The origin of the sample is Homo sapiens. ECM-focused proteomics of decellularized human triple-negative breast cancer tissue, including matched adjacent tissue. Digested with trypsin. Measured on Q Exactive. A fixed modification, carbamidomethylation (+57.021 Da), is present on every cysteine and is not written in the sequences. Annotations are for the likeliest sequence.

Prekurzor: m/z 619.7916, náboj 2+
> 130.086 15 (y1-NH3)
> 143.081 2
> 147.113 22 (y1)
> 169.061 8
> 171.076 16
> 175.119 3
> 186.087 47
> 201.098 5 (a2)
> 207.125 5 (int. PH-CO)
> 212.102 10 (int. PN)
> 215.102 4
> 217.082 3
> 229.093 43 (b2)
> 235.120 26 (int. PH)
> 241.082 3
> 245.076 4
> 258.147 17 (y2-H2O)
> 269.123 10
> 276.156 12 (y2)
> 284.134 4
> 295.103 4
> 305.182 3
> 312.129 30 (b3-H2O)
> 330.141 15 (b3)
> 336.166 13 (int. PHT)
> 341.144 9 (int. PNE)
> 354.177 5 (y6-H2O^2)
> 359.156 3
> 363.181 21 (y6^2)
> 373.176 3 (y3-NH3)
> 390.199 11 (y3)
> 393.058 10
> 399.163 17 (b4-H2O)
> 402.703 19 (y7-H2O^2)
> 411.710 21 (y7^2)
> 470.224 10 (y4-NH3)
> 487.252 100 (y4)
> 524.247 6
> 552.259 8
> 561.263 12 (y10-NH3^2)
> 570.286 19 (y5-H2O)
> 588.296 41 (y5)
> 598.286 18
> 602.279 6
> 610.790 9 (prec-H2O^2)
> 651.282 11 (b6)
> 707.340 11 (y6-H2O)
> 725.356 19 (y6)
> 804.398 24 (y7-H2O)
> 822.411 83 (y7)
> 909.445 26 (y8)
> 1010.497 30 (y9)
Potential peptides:
1) [+43.0058]-GQTSPHTPNEK, probability 90%
PTMs: carbamylation on the N-terminus; Precursor error: -0.1 ppm; Share of listed intensity explained: 81%; Bonds covered: 9 of 10; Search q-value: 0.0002; Protein match: Prolyl 3-hydroxylase 1 (P3H1, Q32P28); Residues: 502-512; Taxon: Homo sapiens